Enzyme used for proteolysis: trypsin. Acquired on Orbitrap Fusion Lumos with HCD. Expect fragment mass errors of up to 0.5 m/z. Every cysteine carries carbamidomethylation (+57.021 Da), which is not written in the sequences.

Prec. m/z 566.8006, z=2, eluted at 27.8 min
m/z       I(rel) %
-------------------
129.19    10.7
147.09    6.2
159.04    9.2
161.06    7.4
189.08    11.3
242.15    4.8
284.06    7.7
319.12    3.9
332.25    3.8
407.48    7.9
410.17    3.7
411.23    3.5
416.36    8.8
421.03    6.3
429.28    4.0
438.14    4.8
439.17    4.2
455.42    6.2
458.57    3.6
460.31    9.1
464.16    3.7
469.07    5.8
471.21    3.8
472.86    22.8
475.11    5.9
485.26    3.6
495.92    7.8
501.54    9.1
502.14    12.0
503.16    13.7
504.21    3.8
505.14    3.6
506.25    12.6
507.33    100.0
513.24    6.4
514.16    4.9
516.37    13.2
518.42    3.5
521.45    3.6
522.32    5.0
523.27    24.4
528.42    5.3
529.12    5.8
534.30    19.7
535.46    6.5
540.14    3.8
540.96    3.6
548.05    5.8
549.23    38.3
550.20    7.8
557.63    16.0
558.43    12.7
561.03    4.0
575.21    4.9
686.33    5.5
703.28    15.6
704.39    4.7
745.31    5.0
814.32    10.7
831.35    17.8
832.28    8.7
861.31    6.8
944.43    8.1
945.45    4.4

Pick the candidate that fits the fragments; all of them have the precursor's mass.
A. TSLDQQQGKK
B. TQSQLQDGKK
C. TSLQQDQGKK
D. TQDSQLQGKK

Candidate C, TSLQQDQGKK. Matches among the b and y ions: 9 for A, 6 for B, 12 for C and 4 for D.

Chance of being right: 0.99
Marked peaks: 147.09: y1, 161.06: a2, 189.08: b2, 284.06: b3-H2O, 332.25: y3, 416.36: y7²⁺, 460.31: y4, 472.86: y8²⁺, 507.33: y9-H2O²⁺, 516.37: y9²⁺, 557.63: precursor-H2O²⁺, 575.21: y5, 686.33: y6-NH3, 703.28: y6, 704.39: y6 iso1, 814.32: y7-NH3, 831.35: y7, 832.28: y7 iso1, 944.43: y8, 945.45: y8 iso1